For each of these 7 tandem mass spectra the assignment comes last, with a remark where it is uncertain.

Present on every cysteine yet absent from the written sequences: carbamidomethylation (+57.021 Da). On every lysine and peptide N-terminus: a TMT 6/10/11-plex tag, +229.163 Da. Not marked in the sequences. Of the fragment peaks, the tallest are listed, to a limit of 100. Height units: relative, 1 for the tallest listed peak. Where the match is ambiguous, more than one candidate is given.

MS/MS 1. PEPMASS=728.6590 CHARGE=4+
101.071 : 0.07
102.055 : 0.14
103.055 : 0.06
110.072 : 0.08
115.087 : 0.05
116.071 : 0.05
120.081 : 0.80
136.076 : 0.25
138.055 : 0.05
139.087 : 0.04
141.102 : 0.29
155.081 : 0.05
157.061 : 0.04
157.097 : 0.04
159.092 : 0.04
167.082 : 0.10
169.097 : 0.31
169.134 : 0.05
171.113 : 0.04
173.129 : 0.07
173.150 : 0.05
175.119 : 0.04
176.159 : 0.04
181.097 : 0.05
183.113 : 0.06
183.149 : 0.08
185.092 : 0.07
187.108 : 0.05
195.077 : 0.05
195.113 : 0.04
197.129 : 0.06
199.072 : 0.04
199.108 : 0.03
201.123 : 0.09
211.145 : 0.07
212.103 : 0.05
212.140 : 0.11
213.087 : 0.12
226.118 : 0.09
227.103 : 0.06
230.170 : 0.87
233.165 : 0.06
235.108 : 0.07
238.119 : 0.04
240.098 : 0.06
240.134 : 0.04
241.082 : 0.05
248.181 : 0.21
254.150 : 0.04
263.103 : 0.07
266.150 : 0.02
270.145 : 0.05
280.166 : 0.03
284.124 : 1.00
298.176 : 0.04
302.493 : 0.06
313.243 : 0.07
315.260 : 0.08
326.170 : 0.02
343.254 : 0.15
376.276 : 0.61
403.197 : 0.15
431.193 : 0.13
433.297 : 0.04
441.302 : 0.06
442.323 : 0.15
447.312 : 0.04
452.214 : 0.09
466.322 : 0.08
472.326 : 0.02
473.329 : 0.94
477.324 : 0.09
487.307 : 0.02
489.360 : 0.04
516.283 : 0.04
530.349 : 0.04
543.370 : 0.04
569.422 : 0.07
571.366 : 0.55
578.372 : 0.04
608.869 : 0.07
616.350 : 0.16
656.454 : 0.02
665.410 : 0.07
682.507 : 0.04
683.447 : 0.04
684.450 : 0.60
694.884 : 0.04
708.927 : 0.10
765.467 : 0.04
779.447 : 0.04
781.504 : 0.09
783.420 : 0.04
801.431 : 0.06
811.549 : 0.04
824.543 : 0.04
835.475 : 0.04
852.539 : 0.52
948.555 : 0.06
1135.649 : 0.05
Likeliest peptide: not identified
Precursor neutral mass: 2910.607 Da

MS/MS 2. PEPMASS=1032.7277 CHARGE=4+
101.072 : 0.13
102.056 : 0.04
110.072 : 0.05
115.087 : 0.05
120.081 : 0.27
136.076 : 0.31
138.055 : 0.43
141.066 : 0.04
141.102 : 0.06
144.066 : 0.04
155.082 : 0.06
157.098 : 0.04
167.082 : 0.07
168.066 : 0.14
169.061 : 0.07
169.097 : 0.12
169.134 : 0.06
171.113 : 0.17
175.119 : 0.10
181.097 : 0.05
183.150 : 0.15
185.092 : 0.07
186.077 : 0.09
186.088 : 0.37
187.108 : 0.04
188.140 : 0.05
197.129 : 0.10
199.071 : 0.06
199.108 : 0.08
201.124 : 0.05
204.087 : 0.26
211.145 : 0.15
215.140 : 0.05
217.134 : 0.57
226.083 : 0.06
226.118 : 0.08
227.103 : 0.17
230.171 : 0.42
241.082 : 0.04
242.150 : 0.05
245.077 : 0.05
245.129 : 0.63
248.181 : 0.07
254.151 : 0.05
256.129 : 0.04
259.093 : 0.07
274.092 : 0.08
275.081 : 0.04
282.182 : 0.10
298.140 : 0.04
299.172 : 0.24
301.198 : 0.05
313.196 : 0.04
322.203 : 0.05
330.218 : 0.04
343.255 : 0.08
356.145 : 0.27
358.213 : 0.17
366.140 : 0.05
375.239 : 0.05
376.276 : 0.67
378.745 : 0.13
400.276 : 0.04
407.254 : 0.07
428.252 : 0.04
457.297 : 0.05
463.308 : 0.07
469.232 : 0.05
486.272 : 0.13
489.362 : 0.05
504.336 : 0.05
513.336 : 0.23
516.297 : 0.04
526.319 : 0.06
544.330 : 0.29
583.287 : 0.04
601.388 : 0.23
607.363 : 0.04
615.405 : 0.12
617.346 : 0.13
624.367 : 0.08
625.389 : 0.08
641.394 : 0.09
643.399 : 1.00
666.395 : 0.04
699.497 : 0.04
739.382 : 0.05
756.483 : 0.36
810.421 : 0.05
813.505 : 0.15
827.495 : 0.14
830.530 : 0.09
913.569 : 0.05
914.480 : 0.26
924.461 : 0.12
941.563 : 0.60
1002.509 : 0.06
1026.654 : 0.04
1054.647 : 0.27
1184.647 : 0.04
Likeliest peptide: unassigned
Precursor neutral mass: 4126.882 Da

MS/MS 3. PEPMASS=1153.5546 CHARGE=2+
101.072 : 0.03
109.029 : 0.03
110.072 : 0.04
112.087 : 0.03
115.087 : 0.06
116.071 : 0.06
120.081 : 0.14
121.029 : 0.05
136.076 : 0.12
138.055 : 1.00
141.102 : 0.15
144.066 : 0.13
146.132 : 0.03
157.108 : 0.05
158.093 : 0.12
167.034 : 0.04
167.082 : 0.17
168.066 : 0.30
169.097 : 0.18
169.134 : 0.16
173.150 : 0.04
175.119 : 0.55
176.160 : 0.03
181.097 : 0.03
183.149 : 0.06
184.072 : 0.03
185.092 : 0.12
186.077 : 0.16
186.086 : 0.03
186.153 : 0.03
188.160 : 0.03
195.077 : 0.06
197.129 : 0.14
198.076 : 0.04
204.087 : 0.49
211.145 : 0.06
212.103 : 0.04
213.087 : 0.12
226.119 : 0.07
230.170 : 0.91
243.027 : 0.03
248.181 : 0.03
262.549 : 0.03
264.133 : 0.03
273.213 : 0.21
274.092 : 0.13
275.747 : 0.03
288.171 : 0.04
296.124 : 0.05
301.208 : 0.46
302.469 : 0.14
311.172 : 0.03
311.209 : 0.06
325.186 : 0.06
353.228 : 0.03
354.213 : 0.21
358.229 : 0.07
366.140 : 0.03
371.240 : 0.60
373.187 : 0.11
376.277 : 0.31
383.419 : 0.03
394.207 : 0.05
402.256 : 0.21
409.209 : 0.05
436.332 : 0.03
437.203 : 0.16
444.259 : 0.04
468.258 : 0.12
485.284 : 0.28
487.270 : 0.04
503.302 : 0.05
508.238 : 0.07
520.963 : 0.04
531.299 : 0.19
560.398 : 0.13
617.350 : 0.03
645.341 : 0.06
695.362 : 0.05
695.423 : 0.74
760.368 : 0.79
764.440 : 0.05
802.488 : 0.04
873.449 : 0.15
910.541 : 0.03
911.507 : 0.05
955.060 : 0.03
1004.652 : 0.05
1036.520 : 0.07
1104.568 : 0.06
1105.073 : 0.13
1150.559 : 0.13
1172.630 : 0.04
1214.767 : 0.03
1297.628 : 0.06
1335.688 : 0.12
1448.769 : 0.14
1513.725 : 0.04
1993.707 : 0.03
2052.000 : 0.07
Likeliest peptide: ATENDIYNFFS(+79.97)PLNPVR
Conf.: 99%
Elemental formula: C99[13C]4H154N24[15N]O33P
Theoretical neutral mass: 2305.0983 Da
Bond coverage: 13 of 16
Precursor neutral mass: 2305.095 Da
Order taken from the database: F10-S11, P12-L13, P15-V16
Fragment matches:
230.170,tag ion
760.368,b5
695.423,y6
371.240,y3
175.119,y1
301.208,b1
485.284,y4
402.256,b2
273.213,a1
354.213,y3-NH3
531.299,b3
169.134,int PV-CO
873.449,b6
1448.769,y12-H3PO4
120.081,immonium F
197.129,int PV
1150.559,b8
1105.073,parent-H3PO4^2 iso1
468.258,y4-NH3
1335.688,y11-H3PO4
158.093,y1-NH3
136.076,immonium Y
1036.520,b7
1297.628,b9
1104.568,parent-H3PO4^2
211.145,int PL
645.341,b4
325.186,int PLN
183.149,int PL-CO
764.440,y7-H3PO4
911.507,y8-H3PO4
503.302,a3
157.108,y1-H2O
1172.630,y10-H3PO4
1513.725,b11-H3PO4
212.103,int NP
353.228,y3-H2O
311.172,int NPV
617.350,a4
112.087,immonium R-NH3

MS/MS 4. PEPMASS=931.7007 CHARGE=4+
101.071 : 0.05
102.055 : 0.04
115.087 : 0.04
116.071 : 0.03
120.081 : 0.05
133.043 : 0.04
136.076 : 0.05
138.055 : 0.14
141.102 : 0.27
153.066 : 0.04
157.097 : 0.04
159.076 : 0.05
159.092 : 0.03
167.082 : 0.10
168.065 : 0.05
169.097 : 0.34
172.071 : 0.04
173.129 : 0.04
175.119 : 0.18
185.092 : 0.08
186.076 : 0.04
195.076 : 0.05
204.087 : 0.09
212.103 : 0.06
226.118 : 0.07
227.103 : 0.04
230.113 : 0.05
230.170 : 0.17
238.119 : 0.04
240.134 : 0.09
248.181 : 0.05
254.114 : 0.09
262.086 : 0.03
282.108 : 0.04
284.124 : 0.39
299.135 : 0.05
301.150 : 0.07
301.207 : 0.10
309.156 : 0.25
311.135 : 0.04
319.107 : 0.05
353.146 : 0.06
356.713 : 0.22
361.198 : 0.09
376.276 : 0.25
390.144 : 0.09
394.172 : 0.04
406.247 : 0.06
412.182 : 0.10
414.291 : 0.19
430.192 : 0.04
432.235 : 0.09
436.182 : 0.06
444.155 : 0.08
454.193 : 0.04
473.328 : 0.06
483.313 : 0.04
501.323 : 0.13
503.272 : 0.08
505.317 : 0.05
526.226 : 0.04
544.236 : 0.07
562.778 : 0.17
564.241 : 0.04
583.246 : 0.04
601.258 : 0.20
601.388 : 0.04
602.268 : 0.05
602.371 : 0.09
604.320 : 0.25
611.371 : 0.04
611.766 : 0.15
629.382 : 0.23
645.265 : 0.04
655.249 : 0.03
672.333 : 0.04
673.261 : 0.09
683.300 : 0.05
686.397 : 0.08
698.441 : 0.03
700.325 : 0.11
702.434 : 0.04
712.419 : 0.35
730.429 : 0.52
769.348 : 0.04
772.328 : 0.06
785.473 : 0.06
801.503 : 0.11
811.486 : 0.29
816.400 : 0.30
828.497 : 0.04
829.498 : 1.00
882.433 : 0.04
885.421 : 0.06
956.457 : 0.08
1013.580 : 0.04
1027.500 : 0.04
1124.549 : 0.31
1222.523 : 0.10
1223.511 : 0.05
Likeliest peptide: ALSQTVPSSGTNGVSLPADCTGAVPAAS(+79.97)PDTAAWR via the M+2 peak
Conf.: 95%
Other possibilities: ALSQTVPSSGTN(+0.98)GVSLPADCTGAVPAAS(+79.97)PDTAAWR via the M+1 peak [5%]
The 1 Da shift has two readings: isotope or deamidation.
Elemental formula: C152[13C]4H251N43[15N]O57PS
Theoretical neutral mass: 3720.7658 Da
Bond coverage: 14 of 34
Precursor neutral mass: 3722.774 Da (M+2 peak)
Order taken from the database: P7-S8, S9-V24, P25-S28, P29-D30
Fragment matches for the leading candidate:
829.498,b6
730.429,b5
284.124,int PAD
712.419,b5-H2O
169.097,int PA
1124.549,y11-H3PO4
816.400,y7
811.486,b6-H2O
141.102,int PA-CO
604.320,y5
629.382,b4
414.291,b2
175.119,y1
230.170,tag ion
562.778,y11-H3PO4^2
611.766,y11^2
501.323,b3
801.503,a6
301.207,b1
167.082,int PS-H2O
1222.523,y11
240.134,int PAA
432.235,y3
390.144,int CTGA
361.198,y2
503.272,y4
956.457,y9-H3PO4
185.092,int PS
444.155,int PADC
544.236,int PSSGTN
473.328,a3
212.103,int QT-H2O
885.421,y8-H3PO4
101.071,immonium Q
319.107,int CTG
230.113,int QT
1223.511,y11 iso1
159.076,int GT
157.097,int GV
133.043,immonium C(cam)
611.371,b4-H2O
1027.500,y10-H3PO4
430.192,int PSSGT
702.434,a5
483.313,b3-H2O
601.388,a4
1013.580,b8
172.071,int NG
159.092,immonium W
262.086,int CT

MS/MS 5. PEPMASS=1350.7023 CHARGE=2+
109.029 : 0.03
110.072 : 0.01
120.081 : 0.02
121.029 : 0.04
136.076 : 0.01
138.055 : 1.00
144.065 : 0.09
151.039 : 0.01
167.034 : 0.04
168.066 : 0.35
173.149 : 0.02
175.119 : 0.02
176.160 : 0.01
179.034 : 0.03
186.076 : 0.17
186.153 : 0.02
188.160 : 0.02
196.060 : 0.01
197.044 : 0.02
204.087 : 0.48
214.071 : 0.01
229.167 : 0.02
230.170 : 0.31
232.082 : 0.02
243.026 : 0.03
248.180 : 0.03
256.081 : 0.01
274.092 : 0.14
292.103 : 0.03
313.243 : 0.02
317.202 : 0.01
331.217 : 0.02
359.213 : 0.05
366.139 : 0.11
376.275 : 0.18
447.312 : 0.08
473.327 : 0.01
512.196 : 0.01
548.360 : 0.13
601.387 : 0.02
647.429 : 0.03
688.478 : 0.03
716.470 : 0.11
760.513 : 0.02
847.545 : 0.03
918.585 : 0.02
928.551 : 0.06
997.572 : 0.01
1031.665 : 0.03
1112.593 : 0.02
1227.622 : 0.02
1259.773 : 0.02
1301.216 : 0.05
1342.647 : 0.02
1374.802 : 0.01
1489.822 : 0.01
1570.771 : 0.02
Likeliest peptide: EKPDS(+79.97)DDDLDIASLVTAK via the M+1 peak
Conf.: 99%
Elemental formula: C105[13C]12H195N23[15N]3O43P
Theoretical neutral mass: 2698.3923 Da
Bond coverage: 14 of 17
Precursor neutral mass: 2699.390 Da (M+1 peak)
Order taken from the database: P3-D4, S5-D6, L9-D10
Fragment matches:
230.170,tag ion
376.275,y1
548.360,y3
716.470,b2
447.312,y2
928.551,b4
359.213,b1
1301.216,parent-H3PO4^2
647.429,y4
688.478,a2
1031.665,y8
847.545,y6
1259.773,y10
1112.593,b6-H3PO4
331.217,a1
1570.771,b10-H3PO4
760.513,y5
918.585,y7
1342.647,b8-H3PO4
1227.622,b7-H3PO4
1374.802,y11
1489.822,y12
997.572,b5-H3PO4

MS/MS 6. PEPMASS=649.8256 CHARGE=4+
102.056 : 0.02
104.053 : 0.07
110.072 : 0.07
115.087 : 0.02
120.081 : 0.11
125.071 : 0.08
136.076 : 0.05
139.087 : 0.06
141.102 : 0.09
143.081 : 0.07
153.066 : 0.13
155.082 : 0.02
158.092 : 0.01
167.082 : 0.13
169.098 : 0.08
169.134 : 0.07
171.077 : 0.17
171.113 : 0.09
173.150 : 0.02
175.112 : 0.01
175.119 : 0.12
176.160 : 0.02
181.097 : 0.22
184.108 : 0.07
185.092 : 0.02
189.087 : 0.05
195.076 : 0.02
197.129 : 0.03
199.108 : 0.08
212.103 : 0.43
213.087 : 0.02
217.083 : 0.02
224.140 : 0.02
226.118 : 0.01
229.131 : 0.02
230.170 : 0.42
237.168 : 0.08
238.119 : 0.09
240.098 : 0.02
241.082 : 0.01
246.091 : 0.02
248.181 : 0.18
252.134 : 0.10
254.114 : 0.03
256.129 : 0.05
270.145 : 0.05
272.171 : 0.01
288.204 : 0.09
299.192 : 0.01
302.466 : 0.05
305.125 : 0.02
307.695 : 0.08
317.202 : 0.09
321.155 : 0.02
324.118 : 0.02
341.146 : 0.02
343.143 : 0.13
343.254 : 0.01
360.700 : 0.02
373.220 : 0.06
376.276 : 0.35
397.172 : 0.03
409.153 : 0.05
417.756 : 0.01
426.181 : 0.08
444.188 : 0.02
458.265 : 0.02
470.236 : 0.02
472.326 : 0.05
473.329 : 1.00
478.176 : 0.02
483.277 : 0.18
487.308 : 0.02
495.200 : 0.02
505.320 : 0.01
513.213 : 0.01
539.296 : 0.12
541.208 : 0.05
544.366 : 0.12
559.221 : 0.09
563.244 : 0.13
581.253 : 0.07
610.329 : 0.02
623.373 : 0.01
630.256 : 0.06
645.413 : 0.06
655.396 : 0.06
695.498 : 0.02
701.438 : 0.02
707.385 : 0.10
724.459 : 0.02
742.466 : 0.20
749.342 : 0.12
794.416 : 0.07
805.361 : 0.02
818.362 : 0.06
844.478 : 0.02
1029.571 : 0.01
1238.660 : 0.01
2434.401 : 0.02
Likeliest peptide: not identified
Precursor neutral mass: 2595.273 Da

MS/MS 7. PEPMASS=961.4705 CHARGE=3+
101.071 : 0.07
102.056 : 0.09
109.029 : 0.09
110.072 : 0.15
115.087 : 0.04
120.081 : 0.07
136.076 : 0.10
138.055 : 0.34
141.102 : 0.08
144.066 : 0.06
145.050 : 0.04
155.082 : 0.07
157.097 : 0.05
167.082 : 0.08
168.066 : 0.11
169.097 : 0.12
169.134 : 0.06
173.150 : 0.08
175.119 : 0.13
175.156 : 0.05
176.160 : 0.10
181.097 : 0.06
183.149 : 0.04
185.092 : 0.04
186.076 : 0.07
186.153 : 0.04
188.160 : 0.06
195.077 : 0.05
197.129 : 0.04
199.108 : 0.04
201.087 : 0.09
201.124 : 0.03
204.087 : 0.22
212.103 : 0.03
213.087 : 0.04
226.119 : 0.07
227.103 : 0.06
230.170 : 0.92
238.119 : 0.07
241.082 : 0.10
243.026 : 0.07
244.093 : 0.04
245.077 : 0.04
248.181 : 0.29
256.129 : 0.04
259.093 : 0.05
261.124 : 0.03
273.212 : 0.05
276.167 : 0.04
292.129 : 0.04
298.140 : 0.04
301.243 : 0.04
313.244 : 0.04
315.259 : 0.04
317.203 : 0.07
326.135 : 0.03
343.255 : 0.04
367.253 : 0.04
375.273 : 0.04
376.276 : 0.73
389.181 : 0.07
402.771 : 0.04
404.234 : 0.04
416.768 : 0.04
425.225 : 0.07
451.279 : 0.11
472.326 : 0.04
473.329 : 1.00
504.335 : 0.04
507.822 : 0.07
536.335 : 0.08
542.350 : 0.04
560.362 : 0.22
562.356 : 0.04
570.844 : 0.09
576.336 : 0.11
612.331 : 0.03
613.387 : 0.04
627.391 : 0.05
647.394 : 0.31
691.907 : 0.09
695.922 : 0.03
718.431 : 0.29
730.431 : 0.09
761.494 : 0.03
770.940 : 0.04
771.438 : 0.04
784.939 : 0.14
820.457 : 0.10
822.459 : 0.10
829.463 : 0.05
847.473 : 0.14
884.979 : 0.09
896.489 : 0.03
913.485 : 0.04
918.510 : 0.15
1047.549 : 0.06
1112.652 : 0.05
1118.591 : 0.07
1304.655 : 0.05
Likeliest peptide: SSKAS(+79.97)LGS(+79.97)LEGEAEAEASSPK
Conf.: 98%
Elemental formula: C107[13C]12H201N26[15N]3O48P2
Theoretical neutral mass: 2881.3968 Da
Bond coverage: 14 of 20
Precursor neutral mass: 2881.390 Da
Order taken from the database: S5-E10, G11-E12
Fragment matches:
473.329,y2
230.170,tag ion
376.276,y1
647.394,y4
718.431,y5
560.362,y3
918.510,y7
847.473,y6
451.279,b5-H3PO4^2
102.056,immonium E
536.335,b7-H3PO4^2
317.203,b1
507.822,b6-H3PO4^2
1118.591,y9
1047.549,y8
829.463,y6-H2O
1304.655,y11
542.350,y3-H2O
416.768,b4^2
404.234,b2
761.494,b3

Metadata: Sample species: Homo sapiens. Mass spectrometer used: Q Exactive.